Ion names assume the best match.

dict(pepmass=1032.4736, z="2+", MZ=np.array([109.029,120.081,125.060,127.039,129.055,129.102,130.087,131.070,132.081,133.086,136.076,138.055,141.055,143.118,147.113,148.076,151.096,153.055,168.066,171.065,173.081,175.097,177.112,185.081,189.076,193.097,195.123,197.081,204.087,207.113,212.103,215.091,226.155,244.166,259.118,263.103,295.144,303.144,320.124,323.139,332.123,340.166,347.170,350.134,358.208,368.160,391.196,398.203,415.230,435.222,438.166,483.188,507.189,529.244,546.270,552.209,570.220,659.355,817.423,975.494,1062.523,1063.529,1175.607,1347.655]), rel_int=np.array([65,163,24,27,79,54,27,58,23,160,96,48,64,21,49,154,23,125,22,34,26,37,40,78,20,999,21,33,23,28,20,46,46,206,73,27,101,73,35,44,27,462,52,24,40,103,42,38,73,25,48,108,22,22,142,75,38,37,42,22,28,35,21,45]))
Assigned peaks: 120.081 = imm. F, 129.102 = y1-H2O, 130.087 = y1-NH3, 136.076 = imm. Y, 147.113 = y1, 193.097 = a1, 212.103 = int. NP, 226.155 = y2-H2O, 244.166 = y2, 263.103 = int. FD, 320.124 = int. FGD, 332.123 = int. FDS-H2O, 340.166 = a2, 350.134 = int. FDS, 358.208 = y3, 368.160 = b2, 398.203 = y4-NH3, 415.230 = y4, 483.188 = b3, 529.244 = y5-NH3, 546.270 = y5, 552.209 = b4-H2O, 570.220 = b4, 659.355 = y6, 817.423 = y8, 975.494 = y10, 1062.523 = y11, 1063.529 = y11 iso1, 1175.607 = y12, 1347.655 = y14
Likeliest peptide: (cam)-YFDSFGDLSSASAIMGNPK (confidence 0.75)
Measured neutral mass: 2062.933 Da

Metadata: The analysed material came from Rattus norvegicus. Conditions of this sample: method: nanoLC-MS/MS, data-dependent acquisition, label-free. Protease for the digest: trypsin.